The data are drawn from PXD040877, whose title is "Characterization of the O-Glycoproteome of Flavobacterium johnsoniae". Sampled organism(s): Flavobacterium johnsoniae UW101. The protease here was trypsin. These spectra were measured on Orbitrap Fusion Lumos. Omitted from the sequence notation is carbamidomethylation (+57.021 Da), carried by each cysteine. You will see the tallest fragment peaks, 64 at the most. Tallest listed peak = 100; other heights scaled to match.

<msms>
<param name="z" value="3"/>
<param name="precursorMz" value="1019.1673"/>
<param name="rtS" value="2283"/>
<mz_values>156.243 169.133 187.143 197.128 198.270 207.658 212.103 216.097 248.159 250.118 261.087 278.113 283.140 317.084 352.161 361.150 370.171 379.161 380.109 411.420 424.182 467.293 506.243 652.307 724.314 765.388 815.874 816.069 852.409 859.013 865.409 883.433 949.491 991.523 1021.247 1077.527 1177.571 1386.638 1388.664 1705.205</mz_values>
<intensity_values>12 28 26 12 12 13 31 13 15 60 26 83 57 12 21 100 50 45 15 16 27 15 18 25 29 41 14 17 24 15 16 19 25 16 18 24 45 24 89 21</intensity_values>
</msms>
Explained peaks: 248.159 (y2 +TK), 506.243 (y4 +EE), 724.314 (y5 +W(diox)), 852.409 (y6 +K), 1177.571 (y9 +PDL), 1388.664 (y11 +PN), 278.113 (b2 +NY), 379.161 (b3 +T), 883.433 (y15-H2O++), 261.087 (b2-NH3), 361.150 (b3-H2O), 250.118 (a2), 169.133 (internal-PV-CO), 197.128 (internal-PV), 212.103 (internal-PN), 216.097 (internal-QS), 283.140 (internal-PGQ), 370.171 (internal-PGQS), 424.182 (internal-PNPD)
Leading candidate: NYTIGGTPVPGQSPNAIPNPDLKW(diox)EETK
Posterior probability: 0.40
Close rivals: none of these, probability 0.60
Neutral mass: 3054.480 Da